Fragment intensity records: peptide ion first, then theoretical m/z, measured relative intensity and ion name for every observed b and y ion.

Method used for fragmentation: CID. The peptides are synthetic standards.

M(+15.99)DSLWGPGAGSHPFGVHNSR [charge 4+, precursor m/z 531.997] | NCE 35
492.908	100.0 (y15+++)
554.934	72.6 (y16+++)
473.901	71.6 (y14+++)
738.858	32.4 (y15++)
597.792	27.8 (y11++)
710.347	24.7 (y14++)
661.821	22.5 (y13++)
592.629	20.6 (y17+++)
621.640	17.5 (y18+++)
621.946	17.5 (b18+++)
633.310	17.3 (y12++)
457.236	13.1 (y8++)
263.070	12.9 (b2)
513.253	11.9 (y4)
525.765	11.7 (y9++)
649.265	10.2 (b5)
831.898	9.3 (y16++)
706.286	8.9 (b6)
659.982	6.8 (y19+++)
463.186	6.3 (b4)
350.102	5.3 (b3)
669.343	4.8 (y6)
422.543	4.8 (y12+++)
569.281	4.2 (y10++)
398.864	3.8 (y11+++)
655.285	3.3 (b13++)
376.194	2.6 (y3)
612.321	2.4 (y5)
175.119	2.2 (y1)
606.759	2.0 (b12++)
913.464	2.0 (y8)
757.330	1.9 (b15++)
408.709	1.8 (y7++)
350.846	1.8 (y9+++)
257.130	1.3 (y4++)
262.151	1.3 (y2)
728.819	1.2 (b14++)
803.339	1.1 (b7)
860.361	1.0 (b8)
816.411	0.8 (y7)
932.415	0.7 (b18++)
931.398	0.7 (b9)
931.956	0.7 (y18++)
204.779	0.6 (y5+++)
335.175	0.5 (y6++)
1194.576	0.3 (y11)
975.931	0.2 (b19++)
305.159	0.1 (y8+++)
988.419	0.1 (b10)
989.469	0.1 (y19++)
1137.555	0.1 (y10)

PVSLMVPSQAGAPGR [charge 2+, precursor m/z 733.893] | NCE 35
840.432	100.0 (y9)
627.353	42.1 (b6)
939.497	25.5 (b9)
939.501	25.5 (y10)
528.285	17.5 (b5)
528.289	17.5 (y6)
1070.541	12.4 (y11)
1138.593	12.0 (b12)
329.193	9.2 (y3)
724.406	8.4 (b7)
1270.657	5.9 (y13)
397.245	3.6 (b4)
457.252	3.2 (y5)
1010.534	3.0 (b10)
1183.625	2.5 (y12)
656.347	2.4 (y7)
284.160	2.2 (b3)
743.379	2.0 (y8)
400.230	1.7 (y4)
1067.555	1.7 (b11)
635.832	1.0 (y13++)
470.254	1.0 (y10++)
420.720	0.5 (y9++)
592.316	0.5 (y12++)
685.366	0.4 (y14++)
811.438	0.4 (b8)
1235.645	0.4 (b13)
535.774	0.3 (y11++)
1292.667	0.3 (b14)
1369.726	0.3 (y14)
372.193	0.2 (y8++)
232.140	0.1 (y2)

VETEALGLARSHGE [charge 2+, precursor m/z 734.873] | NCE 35
826.417	100.0 (y8)
620.818	55.5 (y12++)
656.311	40.8 (y6)
939.501	36.6 (y9)
661.347	31.0 (b13++)
632.836	29.1 (b12++)
1010.538	21.0 (y10)
585.274	20.6 (y5)
769.395	19.2 (y7)
1040.573	17.2 (b10)
1127.605	11.9 (b11)
685.339	8.7 (y13++)
570.294	7.7 (y11++)
643.330	7.4 (b6)
530.246	7.2 (b5)
1240.628	7.1 (y12)
342.141	6.8 (y3)
429.173	6.6 (y4)
505.773	5.7 (y10++)
700.351	5.3 (b7)
1139.580	4.6 (y11)
813.435	3.8 (b8)
884.472	3.1 (b9)
459.209	3.1 (b4)
229.118	3.1 (b2)
470.254	2.7 (y9++)
330.166	2.5 (b3)
1264.664	1.0 (b12)
385.201	0.8 (y7++)

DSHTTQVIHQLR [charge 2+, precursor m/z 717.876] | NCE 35
660.363	100.0 (y11++)
616.847	97.8 (y10++)
666.405	77.3 (y5)
553.320	68.8 (y4)
994.579	56.5 (y8)
769.348	39.8 (b7)
765.473	38.2 (y6)
1095.627	33.9 (y9)
882.432	33.2 (b8)
893.532	26.8 (y7)
670.279	18.3 (b6)
416.262	18.1 (y3)
548.317	17.9 (y9++)
630.820	15.2 (b11++)
1260.633	15.2 (b11)
441.173	14.5 (b4)
1147.549	13.6 (b10)
1019.490	13.4 (b9)
288.203	13.3 (y2)
340.125	12.0 (b3)
542.221	10.5 (b5)
574.278	7.7 (b10++)
383.240	4.5 (y6++)
497.793	4.1 (y8++)
447.269	1.6 (y7++)

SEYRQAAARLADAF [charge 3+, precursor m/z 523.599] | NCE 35
702.355	100.0 (b13++)
609.323	41.3 (b11++)
666.836	16.8 (b12++)
676.857	8.9 (y12++)
166.086	7.0 (y1)
352.150	4.7 (y3)
517.262	4.6 (b9++)
517.275	4.6 (y10++)
403.693	4.5 (b7++)
573.804	3.3 (b10++)
692.373	2.1 (y6)
439.212	1.6 (b8++)
368.175	1.6 (b6++)
763.410	1.6 (y7)
217.082	1.6 (b2)
237.123	1.5 (y2)
834.447	0.9 (y8)
417.727	0.8 (y8++)
423.187	0.8 (y4)
453.246	0.8 (y9++)
735.342	0.6 (b6)
595.325	0.5 (y11++)
536.246	0.5 (b4)
536.271	0.5 (y5)
806.379	0.3 (b7)
741.378	0.3 (y13++)
380.145	0.3 (b3)
382.208	0.3 (y7++)
664.305	0.3 (b5)
332.656	0.3 (b5++)
905.484	0.1 (y9)

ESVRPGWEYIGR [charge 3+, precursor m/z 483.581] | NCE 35
508.288	100.0 (y4)
489.246	73.9 (y8++)
637.330	48.4 (y5)
345.224	39.7 (y3)
232.140	33.2 (y2)
254.648	29.3 (y4++)
471.227	28.3 (b8++)
567.296	27.3 (y9++)
472.251	19.2 (b4)
616.830	12.6 (y10++)
412.208	10.1 (y6++)
319.169	9.4 (y5++)
609.301	4.4 (b10++)
823.410	3.9 (y6)
626.326	3.8 (b6)
880.431	3.6 (y7)
660.346	3.1 (y11++)
552.759	2.5 (b9++)
173.116	2.3 (y3++)
316.150	2.2 (b3)
175.119	2.2 (y1)
977.484	1.7 (y8)
440.719	1.6 (y7++)
406.706	1.4 (b7++)
285.156	0.9 (b5++)
941.448	0.4 (b8)
569.304	0.3 (b5)
812.405	0.3 (b7)
217.082	0.2 (b2)
1104.511	0.2 (b9)

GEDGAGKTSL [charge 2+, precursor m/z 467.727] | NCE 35
505.298	100.0 (y5)
748.384	72.0 (y8)
430.157	46.6 (b5)
633.357	37.9 (y7)
803.353	33.1 (b9)
187.071	32.6 (b2)
302.098	25.8 (b3)
576.335	20.6 (y6)
716.321	17.8 (b8)
615.273	17.1 (b7)
374.695	13.5 (y8++)
219.134	13.1 (y2)
402.180	9.9 (b9++)
320.182	9.9 (y3)
448.277	9.3 (y4)
487.178	8.0 (b6)
359.120	7.9 (b4)
439.217	0.9 (y9++)
132.102	0.6 (y1)
358.664	0.4 (b8++)
317.182	0.3 (y7++)
288.671	0.2 (y6++)
253.153	0.1 (y5++)